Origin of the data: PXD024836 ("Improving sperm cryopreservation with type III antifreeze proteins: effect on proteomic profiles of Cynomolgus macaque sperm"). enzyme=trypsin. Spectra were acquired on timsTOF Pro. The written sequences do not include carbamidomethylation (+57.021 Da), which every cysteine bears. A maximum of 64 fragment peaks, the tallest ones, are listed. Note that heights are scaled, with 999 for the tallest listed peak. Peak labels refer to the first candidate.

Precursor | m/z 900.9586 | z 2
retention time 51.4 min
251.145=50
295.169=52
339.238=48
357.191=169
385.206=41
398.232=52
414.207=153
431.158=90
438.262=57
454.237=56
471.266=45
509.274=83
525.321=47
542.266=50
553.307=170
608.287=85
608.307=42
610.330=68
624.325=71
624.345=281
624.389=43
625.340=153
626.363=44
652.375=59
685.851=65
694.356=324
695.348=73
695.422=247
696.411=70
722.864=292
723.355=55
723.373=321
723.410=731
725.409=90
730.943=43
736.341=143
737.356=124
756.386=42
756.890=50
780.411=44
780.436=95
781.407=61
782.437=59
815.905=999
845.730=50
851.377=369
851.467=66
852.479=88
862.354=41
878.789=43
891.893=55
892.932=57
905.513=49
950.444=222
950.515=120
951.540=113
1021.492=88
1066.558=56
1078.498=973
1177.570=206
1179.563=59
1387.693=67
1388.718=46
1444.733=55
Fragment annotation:
608.287	y6
736.341	y7
851.377	y8
950.444	y9
1021.492	y10
1078.498	y11
1177.570	y12
1387.693	y14
694.356	y14++
1444.733	y15
722.864	y15++
815.905	y16++
357.191	b3
414.207	b4
624.345	b6
723.410	b7
780.436	b8
851.467	b9
685.851	y14-NH3++
695.422	a7
723.373	y15++ isotope
Proposed sequence: AVWGPLVGAVDQGTSSTR
Assignment confidence: secure, 99%
Alternatives: none
Mods: none | Molecular formula: C78H125N23O26 | Theoretical neutral mass: 1799.9166 Da | Mass error: -7.7 ppm | Bond coverage: 10 of 17 | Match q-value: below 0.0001 | Neutral mass: 1799.903 Da | Order not fixed by the main ion series: A1-V2, P5-L6, G13-R18